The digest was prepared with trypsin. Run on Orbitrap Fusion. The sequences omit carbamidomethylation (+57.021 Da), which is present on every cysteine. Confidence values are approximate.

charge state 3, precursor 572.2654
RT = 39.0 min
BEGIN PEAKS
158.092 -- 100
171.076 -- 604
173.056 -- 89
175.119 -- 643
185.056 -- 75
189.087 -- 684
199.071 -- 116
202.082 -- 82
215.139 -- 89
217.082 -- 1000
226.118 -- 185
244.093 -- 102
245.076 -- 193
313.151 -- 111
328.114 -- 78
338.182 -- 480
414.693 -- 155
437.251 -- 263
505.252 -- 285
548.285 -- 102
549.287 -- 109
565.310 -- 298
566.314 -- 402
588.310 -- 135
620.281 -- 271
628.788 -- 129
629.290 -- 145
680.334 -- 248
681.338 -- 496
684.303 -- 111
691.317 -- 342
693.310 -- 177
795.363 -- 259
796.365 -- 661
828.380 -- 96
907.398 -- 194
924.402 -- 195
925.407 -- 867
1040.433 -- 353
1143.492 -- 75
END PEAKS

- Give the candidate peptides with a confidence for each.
  SNKEIAEDHADAMQR
Est. probability: 0.99

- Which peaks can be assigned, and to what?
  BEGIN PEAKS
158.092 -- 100 [y1-NH3]
171.076 -- 604 [unassigned]
173.056 -- 89 [unassigned]
175.119 -- 643 [y1]
185.056 -- 75 [b2-NH3]
189.087 -- 684 [unassigned]
199.071 -- 116 [unassigned]
202.082 -- 82 [b2]
215.139 -- 89 [unassigned]
217.082 -- 1000 [unassigned]
226.118 -- 185 [unassigned]
244.093 -- 102 [unassigned]
245.076 -- 193 [unassigned]
313.151 -- 111 [b3-NH3]
328.114 -- 78 [unassigned]
338.182 -- 480 [unassigned]
414.693 -- 155 [y7++]
437.251 -- 263 [unassigned]
505.252 -- 285 [y4]
548.285 -- 102 [unassigned]
549.287 -- 109 [unassigned]
565.310 -- 298 [unassigned]
566.314 -- 402 [unassigned]
588.310 -- 135 [unassigned]
620.281 -- 271 [y5]
628.788 -- 129 [y11++]
629.290 -- 145 [y11++ isotope]
680.334 -- 248 [unassigned]
681.338 -- 496 [unassigned]
684.303 -- 111 [y12-H2O++]
691.317 -- 342 [y6]
693.310 -- 177 [y12++]
795.363 -- 259 [unassigned]
796.365 -- 661 [unassigned]
828.380 -- 96 [y7]
907.398 -- 194 [unassigned]
924.402 -- 195 [unassigned]
925.407 -- 867 [unassigned]
1040.433 -- 353 [unassigned]
1143.492 -- 75 [y10]
END PEAKS
Probably mixed in: TDEDDQVYR, charge 2, m/z 570.74; its peaks: b2 217.08, y2 338.18, y3 437.25, y4 565.31, y5 680.33, y6 795.36, y7 924.40